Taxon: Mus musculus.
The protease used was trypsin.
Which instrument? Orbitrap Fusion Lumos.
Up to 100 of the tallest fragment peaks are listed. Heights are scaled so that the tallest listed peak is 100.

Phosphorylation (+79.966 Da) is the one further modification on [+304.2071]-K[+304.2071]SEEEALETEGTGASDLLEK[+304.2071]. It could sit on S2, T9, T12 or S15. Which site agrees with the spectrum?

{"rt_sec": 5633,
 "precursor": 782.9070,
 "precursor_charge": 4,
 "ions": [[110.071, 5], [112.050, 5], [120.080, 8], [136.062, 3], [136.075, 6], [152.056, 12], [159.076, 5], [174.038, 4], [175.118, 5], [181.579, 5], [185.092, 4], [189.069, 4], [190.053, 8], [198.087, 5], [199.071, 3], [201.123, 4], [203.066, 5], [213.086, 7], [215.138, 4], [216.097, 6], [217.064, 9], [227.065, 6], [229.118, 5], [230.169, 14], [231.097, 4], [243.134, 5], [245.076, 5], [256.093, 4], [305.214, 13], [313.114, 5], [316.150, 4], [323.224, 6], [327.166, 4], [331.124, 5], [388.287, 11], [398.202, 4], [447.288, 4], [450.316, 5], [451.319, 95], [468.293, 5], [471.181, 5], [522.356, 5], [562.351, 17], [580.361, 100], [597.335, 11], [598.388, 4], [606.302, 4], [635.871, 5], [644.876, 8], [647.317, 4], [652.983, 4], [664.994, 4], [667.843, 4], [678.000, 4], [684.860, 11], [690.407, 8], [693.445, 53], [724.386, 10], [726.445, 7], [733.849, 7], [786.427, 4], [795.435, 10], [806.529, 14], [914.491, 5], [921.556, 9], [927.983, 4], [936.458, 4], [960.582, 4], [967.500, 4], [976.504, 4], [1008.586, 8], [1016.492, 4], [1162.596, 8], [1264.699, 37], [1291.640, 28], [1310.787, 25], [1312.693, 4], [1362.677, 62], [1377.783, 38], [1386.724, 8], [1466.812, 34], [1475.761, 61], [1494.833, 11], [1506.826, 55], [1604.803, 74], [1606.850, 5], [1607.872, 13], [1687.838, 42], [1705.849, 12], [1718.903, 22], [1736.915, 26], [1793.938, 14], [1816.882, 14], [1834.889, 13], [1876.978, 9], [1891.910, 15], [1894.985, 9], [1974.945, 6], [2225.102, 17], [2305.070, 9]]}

The fragment evidence, b5 at 1291.640, b6 at 1362.677 and b7 at 1475.761, agrees with S2 but not with T9. The fragment evidence, b5 at 1291.640, b6 at 1362.677 and b7 at 1475.761, agrees with S2 but not with T12. Agreement with b5 at 1291.640, b6 at 1362.677 and b7 at 1475.761 is found for S2 but not for S15. The modification is placed on S2, which gives [+304.2071]-K[+304.2071]S[+79.9663]EEEALETEGTGASDLLEK[+304.2071].

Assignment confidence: 99%
Fragment assignments:
m/z 159.076: int(GT)
m/z 198.087: int(GTG-H2O)
m/z 201.123: int(DL-CO)
m/z 203.066: int(SD)
m/z 213.086: int(ET-H2O)
m/z 215.138: int(LE-CO)
m/z 216.097: int(GTG)
m/z 229.118: int(DL)
m/z 231.097: int(ET)
m/z 243.134: int(LE)
m/z 305.214: tag ion
m/z 316.150: int(SDL)
m/z 331.124: int(GASD)
m/z 451.319: y1
m/z 468.293: b3-H3PO4++
m/z 562.351: y2-H2O
m/z 580.361: y2
m/z 597.335: b5-H3PO4++
m/z 693.445: y3
m/z 806.529: y4
m/z 921.556: y5
m/z 976.504: b13-H3PO4++
m/z 1008.586: y6
m/z 1016.492: b13-H2O++
m/z 1162.596: b4
m/z 1264.699: b6-H3PO4
m/z 1291.640: b5
m/z 1362.677: b6
m/z 1377.783: b7-H3PO4
m/z 1475.761: b7
m/z 1506.826: b8-H3PO4
m/z 1604.803: b8
m/z 1607.872: b9-H3PO4
m/z 1687.838: b9-H2O
m/z 1705.849: b9
m/z 1736.915: b10-H3PO4
m/z 1793.938: b11-H3PO4
m/z 1816.882: b10-H2O
m/z 1834.889: b10
m/z 1891.910: b11
m/z 1894.985: b12-H3PO4
m/z 1974.945: b12-H2O
m/z 2225.102: y18
m/z 2305.070: b16-H2O